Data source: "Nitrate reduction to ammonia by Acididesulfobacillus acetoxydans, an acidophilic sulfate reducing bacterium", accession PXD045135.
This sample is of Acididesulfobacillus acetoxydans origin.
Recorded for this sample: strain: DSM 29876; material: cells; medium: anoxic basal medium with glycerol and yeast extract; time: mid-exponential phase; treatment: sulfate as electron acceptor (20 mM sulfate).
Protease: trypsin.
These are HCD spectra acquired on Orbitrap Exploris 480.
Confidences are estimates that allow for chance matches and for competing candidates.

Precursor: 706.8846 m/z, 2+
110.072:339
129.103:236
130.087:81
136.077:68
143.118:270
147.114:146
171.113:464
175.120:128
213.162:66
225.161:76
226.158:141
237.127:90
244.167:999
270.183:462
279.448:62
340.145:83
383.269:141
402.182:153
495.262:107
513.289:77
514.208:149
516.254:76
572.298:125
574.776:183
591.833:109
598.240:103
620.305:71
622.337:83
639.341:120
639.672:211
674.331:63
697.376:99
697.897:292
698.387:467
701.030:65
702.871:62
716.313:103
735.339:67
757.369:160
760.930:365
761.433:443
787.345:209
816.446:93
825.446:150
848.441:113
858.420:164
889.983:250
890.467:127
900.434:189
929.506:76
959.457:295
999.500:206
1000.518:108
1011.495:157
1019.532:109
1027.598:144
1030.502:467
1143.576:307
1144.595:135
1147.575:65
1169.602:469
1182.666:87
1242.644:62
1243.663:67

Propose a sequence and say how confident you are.
AVVLATTHFNDPK
Match confidence: 99%

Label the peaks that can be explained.
y1 = 147.114 | y2 = 244.167 | y5 = 620.305 | y6 = 757.369 | y7 = 858.420 | y8 = 959.457 | y9 = 1030.502 | y10 = 1143.576 | y10(2+) = 572.298 | y11 = 1242.644 | b2 = 171.113 | b3 = 270.183 | b4 = 383.269 | b11 = 1169.602 | y1-18 = 129.103 | y1-17 = 130.087 | y2-18 = 226.158 | a2 = 143.118 | internal-VL = 213.162 | internal-HFND = 514.208 | Imm-H = 110.072

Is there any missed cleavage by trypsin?
No missed cleavages.

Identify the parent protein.
Pyridoxal 5'-phosphate synthase subunit PdxS (pdxS, A0A8S0XAI0), residues 250 to 262.

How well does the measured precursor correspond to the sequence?
Calc. m/z 706.8803, error +6.1 ppm.

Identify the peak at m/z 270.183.
m/z 270.183 is b3: the first 3 residues (AVV), charge 1+.